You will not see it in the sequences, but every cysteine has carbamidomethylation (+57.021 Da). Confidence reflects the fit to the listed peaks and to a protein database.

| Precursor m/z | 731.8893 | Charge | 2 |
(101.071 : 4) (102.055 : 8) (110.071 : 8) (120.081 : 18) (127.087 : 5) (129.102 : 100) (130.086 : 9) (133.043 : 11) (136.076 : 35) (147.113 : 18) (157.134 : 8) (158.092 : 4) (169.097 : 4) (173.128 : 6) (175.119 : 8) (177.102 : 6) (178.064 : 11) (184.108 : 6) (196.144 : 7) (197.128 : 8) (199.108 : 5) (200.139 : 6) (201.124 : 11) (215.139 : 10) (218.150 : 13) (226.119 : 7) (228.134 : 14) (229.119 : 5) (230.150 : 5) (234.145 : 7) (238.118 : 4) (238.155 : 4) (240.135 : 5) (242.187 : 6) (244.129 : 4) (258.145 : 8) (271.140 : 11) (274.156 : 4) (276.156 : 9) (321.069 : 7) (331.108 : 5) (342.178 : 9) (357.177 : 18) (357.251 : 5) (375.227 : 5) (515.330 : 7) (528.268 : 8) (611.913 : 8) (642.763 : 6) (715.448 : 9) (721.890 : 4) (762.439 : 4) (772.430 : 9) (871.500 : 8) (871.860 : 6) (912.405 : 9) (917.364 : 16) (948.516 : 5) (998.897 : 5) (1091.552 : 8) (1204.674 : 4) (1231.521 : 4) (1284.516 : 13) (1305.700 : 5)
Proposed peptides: unassigned

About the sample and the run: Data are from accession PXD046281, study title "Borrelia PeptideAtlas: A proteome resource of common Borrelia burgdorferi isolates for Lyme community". Source organism: Borreliella burgdorferi. Experimental condition: run type: fraction series; strain: B31-5A4; extract: total proteome, high pH reversed-phase fractionation; fraction: fraction 8.